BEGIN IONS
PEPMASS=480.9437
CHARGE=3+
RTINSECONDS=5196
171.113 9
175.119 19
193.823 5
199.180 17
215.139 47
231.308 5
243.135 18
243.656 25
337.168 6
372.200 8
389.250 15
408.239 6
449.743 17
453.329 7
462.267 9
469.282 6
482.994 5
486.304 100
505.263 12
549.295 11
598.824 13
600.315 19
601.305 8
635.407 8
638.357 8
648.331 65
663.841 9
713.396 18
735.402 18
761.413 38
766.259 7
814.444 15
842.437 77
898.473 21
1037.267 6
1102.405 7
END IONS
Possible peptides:
- SQRVELEIPTIR, 99%
Theoretical neutral mass: 1439.8096 Da
Share of listed intensity explained: 54%
Bonds covered: 7 of 11
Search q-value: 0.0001
From protein: Fc receptor-like S, scavenger receptor (Fcrl2, Q91YK7)
Species: Mus musculus
Explained peaks: 175.119 (y1); 389.250 (y3); 486.304 (y4); 243.656 (y4^2); 372.200 (b3); 600.315 (b5); 713.396 (b6); 842.437 (b7); 469.282 (y4-NH3); 814.444 (a7); 215.139 (int TI); 243.135 (int EL)

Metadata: The specimen is from Mus musculus. Cleaved with trypsin. Instrument: Orbitrap Exploris 480; fragmentation: HCD.